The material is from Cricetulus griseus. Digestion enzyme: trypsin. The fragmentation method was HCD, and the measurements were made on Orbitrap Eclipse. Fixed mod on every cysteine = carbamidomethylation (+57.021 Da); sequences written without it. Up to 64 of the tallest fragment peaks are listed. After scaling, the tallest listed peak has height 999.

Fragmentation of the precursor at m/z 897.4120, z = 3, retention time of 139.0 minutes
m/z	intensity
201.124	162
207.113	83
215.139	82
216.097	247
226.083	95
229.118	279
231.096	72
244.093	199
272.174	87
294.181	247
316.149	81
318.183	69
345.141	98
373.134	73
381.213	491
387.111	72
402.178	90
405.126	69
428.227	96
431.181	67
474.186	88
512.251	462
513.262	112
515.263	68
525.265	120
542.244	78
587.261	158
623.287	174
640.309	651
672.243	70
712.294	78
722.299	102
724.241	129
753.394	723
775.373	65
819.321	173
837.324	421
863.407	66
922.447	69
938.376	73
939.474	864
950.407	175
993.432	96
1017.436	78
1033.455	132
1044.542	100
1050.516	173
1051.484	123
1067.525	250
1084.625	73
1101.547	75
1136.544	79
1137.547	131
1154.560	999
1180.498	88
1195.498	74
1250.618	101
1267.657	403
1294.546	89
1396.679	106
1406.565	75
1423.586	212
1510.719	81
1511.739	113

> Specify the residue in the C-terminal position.
Lysine, K.

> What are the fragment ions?
y2 +FK 294.181; y3 +S 381.213; y4 +M 512.251; y5 +Q 640.309; y6 +I 753.394; y7 +W 939.474; y8 +Q 1067.525; y9 +S 1154.560; y10 +L 1267.657; y11 +E 1396.679; y12 +N 1510.719; b2 +ID 229.118; b3 +S 316.149; b4 +D 431.181; b8 837.324; b9 +L 950.407; b11 +TE 1180.498; b12 +N 1294.546; b13 +E 1423.586; y5-NH3 623.287; y7-NH3 922.447; y8-NH3 1050.516; y8-H2O^2 525.265; y9-H2O 1136.544; y9-NH3 1137.547; y10-NH3 1250.618; b7-H2O 672.243; b8-H2O 819.321; b10-H2O 1033.455; b13-NH3 1406.565; a2 201.124; internal LT 215.139; internal SQ 216.097; internal EN-H2O 226.083; internal TE 231.096; internal EN 244.093; internal GFL 318.183; internal TEN 345.141; internal ENE 373.134; internal SQW 402.178; internal DSDS 405.126; internal QWI 428.227; internal LSQW 515.263

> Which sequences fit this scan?
* IDSDSDGFLTENELSQWIQMSFK, probability 99%